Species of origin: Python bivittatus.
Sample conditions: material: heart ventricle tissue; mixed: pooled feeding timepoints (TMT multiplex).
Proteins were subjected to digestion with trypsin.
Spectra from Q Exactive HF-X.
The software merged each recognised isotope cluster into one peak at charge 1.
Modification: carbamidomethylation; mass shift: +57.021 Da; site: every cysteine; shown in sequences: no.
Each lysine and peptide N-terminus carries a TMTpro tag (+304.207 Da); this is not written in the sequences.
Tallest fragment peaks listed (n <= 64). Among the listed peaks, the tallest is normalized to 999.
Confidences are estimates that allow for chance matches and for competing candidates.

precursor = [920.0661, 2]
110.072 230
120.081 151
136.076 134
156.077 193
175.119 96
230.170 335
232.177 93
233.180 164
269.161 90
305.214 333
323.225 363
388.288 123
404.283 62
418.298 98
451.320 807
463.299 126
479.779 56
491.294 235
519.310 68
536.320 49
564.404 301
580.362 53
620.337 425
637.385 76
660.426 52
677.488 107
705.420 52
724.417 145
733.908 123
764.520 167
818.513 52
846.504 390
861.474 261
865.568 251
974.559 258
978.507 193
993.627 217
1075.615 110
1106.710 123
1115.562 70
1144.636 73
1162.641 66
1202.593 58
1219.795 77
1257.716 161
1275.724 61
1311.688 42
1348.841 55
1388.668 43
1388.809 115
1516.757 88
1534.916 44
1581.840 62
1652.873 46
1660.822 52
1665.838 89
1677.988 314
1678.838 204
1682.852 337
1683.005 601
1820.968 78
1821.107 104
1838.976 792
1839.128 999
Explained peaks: 451.32 y1 +K, 564.40 y2 +L, 677.49 y3 +L, 764.52 y4 +S, 865.57 y5 +T, 993.63 y6 +Q, 1106.71 y7 +I, 1219.80 y8 +L, 1348.84 y9 +E, 491.29 b1 +W, 620.34 b2 +E, 846.50 b4 +LI, 974.56 b5 +Q, 1075.62 b6 +T, 1162.64 b7 +S, 1275.72 b8 +L, 1388.81 b9 +L, 1144.64 b7-H2O, 1257.72 b8-H2O, 463.30 a1, 705.42 a3, 818.51 a4, 1839.13 p, 305.21 whole tag
Top candidate: WELIQTSLLK
Estimated confidence: 0.99
Molecular formula: C74[13C]14H145N15[15N]4O22
Precursor mass error: +0.8 ppm
Intensity explained: 47%
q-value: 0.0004
From protein: Poly(ADP-ribose) glycohydrolase-like (LOC103060812, A0A9F2R6Q2)
Residues the ladder does not order: none